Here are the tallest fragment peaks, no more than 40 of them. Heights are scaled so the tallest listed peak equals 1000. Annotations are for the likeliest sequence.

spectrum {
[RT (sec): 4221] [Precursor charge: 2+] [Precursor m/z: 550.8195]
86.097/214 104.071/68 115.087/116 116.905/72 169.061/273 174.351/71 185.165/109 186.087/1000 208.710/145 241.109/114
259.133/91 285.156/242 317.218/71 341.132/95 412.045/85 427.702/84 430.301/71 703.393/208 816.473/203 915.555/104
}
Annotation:
- Imm-L/I, 86.097
- b2-NH3, 169.061
- b2, 186.087
- b3, 285.156
- y3, 317.218
- y4, 430.301
- y7, 703.393
- y8, 816.473
- y9, 915.555
Putative peptide: GQVISADLGIK
Reliability: 0.99
Not ruled out: none found
Mods: none | Molecular formula: C48H85N13O16 | Error: +0.7 ppm | Explained intensity: 69% | Backbone bonds with an ion: 5 of 10 | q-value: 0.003 | Source protein: Chaperonin GroEL (groEL, A0A2Z6B343) | Position in protein: 297-307 | Order not fixed by the main ion series: G1-Q2, S5-D7, G9-K11

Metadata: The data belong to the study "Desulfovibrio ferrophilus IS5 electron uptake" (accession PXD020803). Sample organism: Desulfovibrio ferrophilus. Experimental condition: strain: IS5; material: whole cells. The peptides come from proteins digested with trypsin. MS instrument: Q Exactive HF.